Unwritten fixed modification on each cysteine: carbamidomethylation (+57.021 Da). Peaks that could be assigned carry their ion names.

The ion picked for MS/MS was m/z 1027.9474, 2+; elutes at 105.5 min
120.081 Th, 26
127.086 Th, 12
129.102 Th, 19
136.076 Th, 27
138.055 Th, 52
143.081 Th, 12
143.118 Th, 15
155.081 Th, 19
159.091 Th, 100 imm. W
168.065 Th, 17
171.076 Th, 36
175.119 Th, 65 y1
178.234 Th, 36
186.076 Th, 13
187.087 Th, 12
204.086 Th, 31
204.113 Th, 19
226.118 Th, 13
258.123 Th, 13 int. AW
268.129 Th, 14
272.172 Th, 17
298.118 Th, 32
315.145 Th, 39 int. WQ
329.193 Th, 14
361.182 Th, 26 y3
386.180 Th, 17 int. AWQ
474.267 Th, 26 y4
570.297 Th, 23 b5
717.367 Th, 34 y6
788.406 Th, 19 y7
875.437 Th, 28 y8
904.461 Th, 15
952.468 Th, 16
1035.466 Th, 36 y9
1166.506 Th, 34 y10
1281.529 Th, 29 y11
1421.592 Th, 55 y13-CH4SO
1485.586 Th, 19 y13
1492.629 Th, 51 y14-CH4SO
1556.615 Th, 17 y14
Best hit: LAWQAGM(+15.99)DMCSAGWLADR
Confidence: 99%
Modified residues: oxidation on M7
Calculated mass: 2053.8808 Da
Precursor mass error: -0.3 ppm
Intensity explained: 57%
Bond coverage: 11 of 17
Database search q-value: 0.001
Neutral mass: 2053.880 Da
Termini: one end was not made by the enzyme
Residues whose order the peaks leave open: L1-Q4, G6-M7, G13-W14, A16-D17

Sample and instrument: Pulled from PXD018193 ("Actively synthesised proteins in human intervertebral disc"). This one is from Homo sapiens. The study examines newly synthesised proteins in human intervertebral disc tissue to compare young (scoliosis surgery) and aged degenerated discs. Nucleus pulposus and annulus fibrosus explants were cultured ex vivo with heavy arginine and lysine so that only newly made proteins carry the label. Sample details: material: annulus fibrosus; treatment: ex vivo explant culture with heavy arginine and lysine in hypoxia (1% oxygen); time: 7 days; medium: arginine- and lysine-free alpha-MEM with 10% dialysed FBS, Arg6 and Lys4. Digestion of the proteins employed trypsin. Data were collected with HCD fragmentation on Orbitrap Fusion Lumos.